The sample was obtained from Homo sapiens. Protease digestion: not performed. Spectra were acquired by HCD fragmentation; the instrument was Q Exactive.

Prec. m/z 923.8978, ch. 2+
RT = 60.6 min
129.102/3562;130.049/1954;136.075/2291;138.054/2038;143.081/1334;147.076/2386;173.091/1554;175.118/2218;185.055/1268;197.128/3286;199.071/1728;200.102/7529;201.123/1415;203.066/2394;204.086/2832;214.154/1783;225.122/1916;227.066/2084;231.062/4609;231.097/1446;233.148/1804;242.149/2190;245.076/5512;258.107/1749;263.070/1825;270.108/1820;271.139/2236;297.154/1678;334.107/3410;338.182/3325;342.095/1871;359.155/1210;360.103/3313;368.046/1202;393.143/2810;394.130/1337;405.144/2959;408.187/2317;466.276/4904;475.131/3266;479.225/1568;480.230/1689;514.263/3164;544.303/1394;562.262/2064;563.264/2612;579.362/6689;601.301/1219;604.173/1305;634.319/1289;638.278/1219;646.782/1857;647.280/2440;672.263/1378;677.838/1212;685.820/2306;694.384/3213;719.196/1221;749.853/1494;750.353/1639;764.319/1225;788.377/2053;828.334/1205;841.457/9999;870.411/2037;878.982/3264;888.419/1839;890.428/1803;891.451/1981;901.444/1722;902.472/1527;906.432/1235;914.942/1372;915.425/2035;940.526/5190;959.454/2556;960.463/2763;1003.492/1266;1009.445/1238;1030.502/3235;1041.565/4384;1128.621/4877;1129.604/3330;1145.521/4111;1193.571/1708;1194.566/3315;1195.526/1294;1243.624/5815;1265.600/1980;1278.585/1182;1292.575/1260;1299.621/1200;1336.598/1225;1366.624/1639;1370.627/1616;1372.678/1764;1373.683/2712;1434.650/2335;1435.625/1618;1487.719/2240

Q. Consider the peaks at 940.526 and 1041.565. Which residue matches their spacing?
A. It works out to 101.039, which fits threonine (T) (residue mass 101.048).

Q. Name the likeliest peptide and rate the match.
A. DDEDEDSTVFDIKYR (prob. 90%)

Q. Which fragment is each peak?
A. 136.08 (immonium Y) | 175.12 (y1+) | 203.07 (a2+) | 231.06 (b2+) | 338.18 (y2+) | 342.10 (b3-H2O+) | 360.10 (b3+) | 466.28 (y3+) | 475.13 (b4+) | 579.36 (y4+) | 604.17 (b5+) | 677.84 (y11-H2O++) | 694.38 (y5+) | 719.20 (b6+) | 828.33 (b14-NH3++) | 841.46 (y6+) | 940.53 (y7+) | 1041.57 (y8+) | 1128.62 (y9+) | 1243.62 (y10+) | 1372.68 (y11+) | 1373.68 (y11+ isotope) | 1487.72 (y12+)